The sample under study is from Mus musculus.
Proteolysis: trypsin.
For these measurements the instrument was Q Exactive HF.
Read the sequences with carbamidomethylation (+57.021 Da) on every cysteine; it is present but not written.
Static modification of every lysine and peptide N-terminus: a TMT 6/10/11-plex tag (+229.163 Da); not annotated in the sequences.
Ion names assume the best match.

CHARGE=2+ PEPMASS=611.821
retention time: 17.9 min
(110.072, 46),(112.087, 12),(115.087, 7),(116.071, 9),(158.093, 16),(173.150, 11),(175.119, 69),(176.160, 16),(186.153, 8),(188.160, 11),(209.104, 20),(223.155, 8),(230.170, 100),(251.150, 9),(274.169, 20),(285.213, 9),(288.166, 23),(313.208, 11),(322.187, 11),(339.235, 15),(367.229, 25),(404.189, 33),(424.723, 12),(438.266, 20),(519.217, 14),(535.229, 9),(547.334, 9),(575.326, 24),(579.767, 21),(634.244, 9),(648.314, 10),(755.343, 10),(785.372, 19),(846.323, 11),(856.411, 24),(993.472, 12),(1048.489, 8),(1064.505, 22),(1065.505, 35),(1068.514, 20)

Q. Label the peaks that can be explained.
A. 175.119 y1 +R; 535.229 y4 +CAE; 648.314 y5 +L; 785.372 y6 +H; 856.411 y7 +A; 367.229 b1 +H; 438.266 b2 +A; 575.326 b3 +H; 424.723 b5++ +LC; 158.093 y1-NH3; 339.235 a1; 547.334 a3; 322.187 internal AHL; 110.072 immonium H; 112.087 immonium R-NH3; 230.170 cleaved tag

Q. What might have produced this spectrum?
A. {"HAHLCAER": "99%"}

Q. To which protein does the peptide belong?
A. Dual specificity phosphatase 29 (Dusp29, Q8BK84), residues 12 to 19.

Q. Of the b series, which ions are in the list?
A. b1, b2, b3 and b5.

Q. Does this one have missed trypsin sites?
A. No missed cleavages.